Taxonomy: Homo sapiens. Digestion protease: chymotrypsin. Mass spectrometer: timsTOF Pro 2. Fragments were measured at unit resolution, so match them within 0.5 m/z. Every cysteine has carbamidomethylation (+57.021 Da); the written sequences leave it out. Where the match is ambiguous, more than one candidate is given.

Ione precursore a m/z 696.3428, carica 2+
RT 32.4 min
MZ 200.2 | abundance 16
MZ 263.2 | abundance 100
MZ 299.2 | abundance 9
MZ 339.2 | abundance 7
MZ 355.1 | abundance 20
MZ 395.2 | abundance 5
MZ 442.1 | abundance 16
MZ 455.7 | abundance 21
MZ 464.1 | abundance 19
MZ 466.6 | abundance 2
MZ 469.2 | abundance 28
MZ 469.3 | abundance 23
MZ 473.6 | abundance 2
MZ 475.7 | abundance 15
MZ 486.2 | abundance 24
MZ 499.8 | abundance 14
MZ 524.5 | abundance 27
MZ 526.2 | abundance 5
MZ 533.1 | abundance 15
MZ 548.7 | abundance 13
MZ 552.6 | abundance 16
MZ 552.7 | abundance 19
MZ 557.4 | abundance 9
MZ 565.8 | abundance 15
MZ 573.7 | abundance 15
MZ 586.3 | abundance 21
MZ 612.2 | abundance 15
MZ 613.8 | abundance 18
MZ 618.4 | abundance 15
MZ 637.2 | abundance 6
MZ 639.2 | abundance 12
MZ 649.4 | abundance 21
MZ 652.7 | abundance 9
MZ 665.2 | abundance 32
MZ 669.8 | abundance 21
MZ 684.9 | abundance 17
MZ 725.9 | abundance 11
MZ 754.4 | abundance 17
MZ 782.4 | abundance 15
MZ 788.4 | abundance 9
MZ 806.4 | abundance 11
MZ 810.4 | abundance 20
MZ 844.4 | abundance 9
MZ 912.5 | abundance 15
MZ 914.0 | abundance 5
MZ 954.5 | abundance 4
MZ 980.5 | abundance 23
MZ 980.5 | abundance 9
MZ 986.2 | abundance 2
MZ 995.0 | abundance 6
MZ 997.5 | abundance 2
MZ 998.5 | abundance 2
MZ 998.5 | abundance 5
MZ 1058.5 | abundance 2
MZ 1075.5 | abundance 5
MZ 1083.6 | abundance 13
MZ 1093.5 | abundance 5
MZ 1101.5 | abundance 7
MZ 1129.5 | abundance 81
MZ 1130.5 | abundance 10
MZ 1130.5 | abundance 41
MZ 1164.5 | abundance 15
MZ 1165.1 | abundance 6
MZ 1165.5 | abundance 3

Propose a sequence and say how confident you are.
NIAMRPVESMPF
Estimated probability: 99%

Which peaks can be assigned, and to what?
263.2 y_2, 1129.5 b_10, 665.2 b_6-H2O, 980.5 b_9-H2O, 586.3 b_5, 200.2 a_2, 1164.5 y_10, 782.4 b_7, 806.4 y_7, 1130.5 b_10 iso1, 788.4 y_7-H2O, 299.2 b_3, 1101.5 a_10, 1075.5 y_9-H2O, 1093.5 y_9, 998.5 b_9

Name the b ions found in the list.
b3, b5, b7, b9 and b10.

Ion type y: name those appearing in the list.
y2, y7, y9 and y10.

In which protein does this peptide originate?
Vascular endothelial zinc finger 1 (VEZF1, Q14119), residues 499 to 510.